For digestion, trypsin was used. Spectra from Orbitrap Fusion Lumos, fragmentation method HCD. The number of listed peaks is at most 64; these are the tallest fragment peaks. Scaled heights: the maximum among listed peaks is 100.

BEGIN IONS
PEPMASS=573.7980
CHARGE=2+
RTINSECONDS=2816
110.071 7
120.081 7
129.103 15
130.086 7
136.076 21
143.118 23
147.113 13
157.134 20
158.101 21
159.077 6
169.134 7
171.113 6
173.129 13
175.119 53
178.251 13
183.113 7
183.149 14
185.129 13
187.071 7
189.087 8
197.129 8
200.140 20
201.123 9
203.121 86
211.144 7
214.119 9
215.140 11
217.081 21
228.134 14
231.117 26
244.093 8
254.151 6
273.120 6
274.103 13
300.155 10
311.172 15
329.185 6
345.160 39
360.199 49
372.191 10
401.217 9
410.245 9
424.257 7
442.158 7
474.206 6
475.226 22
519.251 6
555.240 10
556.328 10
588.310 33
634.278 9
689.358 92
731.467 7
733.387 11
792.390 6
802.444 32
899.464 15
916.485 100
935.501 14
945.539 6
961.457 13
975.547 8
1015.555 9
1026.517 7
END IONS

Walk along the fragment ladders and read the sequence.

Charge 2+ and m/z 573.7980 put the neutral mass of the precursor at 1145.581 Da.

We read the y series from the C-terminus, starting from water plus a proton (19.018):
y1 175.119: +156.101 = R
y3 360.199: +185.080 = perhaps A + N, or G + Q (order unknown)
y4 475.226: +115.027 = D
y5 588.310: +113.084 = L/I
y6 689.358: +101.048 = T
y7 802.444: +113.086 = L/I
y8 916.485: +114.041 = N
y9 1015.555: +99.070 = V
Last y ion to whole peptide (MH+): 131.03 = M

b-ion series, N-terminus onward, starting at 1.007 (a proton):
b2 231.117: +230.110 = perhaps E + T, or M + V (order unknown)
b3 345.160: +114.043 = N

That gives MVNLTLD{185.080}R; these steps do not settle the rest. L = Leu or Ile.

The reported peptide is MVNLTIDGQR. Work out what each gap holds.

185.080: GQ, 185.080 by calculation
Whole peptide: calculated 1145.586 Da, measured 1145.581.

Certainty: very likely
Matched peaks: 175.119 [y_1], 197.129 [internal LT-18], 200.140 [internal NL-28], 203.121 [a_2], 214.119 [internal VN], 215.140 [internal LT], 228.134 [internal NL], 231.117 [b_2], 311.172 [internal NLT-18], 329.185 [internal NLT], 345.160 [b_3], 360.199 [y_3], 475.226 [y_4], 588.310 [y_5], 689.358 [y_6], 802.444 [y_7], 899.464 [y_8-17], 916.485 [y_8], 1015.555 [y_9]